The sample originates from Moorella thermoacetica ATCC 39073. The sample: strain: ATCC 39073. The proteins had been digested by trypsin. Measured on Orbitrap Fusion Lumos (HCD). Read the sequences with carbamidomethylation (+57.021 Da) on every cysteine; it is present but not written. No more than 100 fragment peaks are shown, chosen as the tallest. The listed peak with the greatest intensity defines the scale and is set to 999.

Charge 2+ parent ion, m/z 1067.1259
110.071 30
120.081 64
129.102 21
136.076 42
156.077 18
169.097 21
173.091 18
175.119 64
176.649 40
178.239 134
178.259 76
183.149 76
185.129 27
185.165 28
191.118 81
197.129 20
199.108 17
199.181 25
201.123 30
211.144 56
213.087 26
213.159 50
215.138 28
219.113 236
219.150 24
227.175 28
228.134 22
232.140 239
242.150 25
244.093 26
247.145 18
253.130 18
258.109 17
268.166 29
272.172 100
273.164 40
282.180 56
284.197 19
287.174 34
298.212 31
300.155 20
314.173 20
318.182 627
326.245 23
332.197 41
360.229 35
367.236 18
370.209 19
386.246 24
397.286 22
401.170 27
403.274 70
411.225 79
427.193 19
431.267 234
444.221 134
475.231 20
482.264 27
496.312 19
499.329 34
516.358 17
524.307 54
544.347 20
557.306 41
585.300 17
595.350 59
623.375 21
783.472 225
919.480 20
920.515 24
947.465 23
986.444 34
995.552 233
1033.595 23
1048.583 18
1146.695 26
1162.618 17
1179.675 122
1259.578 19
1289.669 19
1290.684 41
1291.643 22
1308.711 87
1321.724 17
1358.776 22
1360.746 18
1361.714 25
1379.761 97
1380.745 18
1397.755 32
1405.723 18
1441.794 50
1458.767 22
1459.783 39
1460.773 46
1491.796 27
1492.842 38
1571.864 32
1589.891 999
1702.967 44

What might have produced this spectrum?
AFVLIPLAEIAPDLLLPDGR
Confidence in the match: 0.99

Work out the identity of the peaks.
y1 at 175.12; y2 at 232.14; y4 at 444.22; y5 at 557.31; y7 at 783.47; y9 at 995.55; y11 at 1179.68; y12 at 1308.71; y13 at 1379.76; y14 at 1492.84; y15 at 1589.89; y16 at 1702.97; b2 at 219.11; b3 at 318.18; b4 at 431.27; b5 at 544.35; y4-NH3 at 427.19; y10-H2O at 1048.58; y15-H2O at 1571.86; a2 at 191.12; a5 at 516.36; int. AP at 169.10; int. IP-CO at 183.15; int. LA at 185.13; int. VL-CO at 185.17; int. LI-CO at 199.18; int. IP at 211.14; int. PD at 213.09; int. VL at 213.16; int. FV-CO at 219.15; int. LI at 227.18; int. FV at 247.15; int. PLA at 282.18; int. LAE at 314.17; int. VLI at 326.25; int. FVL at 360.23; int. PLAE at 411.23; int. PLAEI at 524.31; int. PLAEIA at 595.35; immonium F at 120.08

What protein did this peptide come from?
2-amino-4-hydroxy-6-hydroxymethyldihydropteridine diphosphokinase (Moth_0139, Q2RM62), residues 129 to 148.

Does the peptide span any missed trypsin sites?
None were missed.

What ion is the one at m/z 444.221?
That peak, m/z 444.221, is y4: the last 4 residues (PDGR), charge 1+.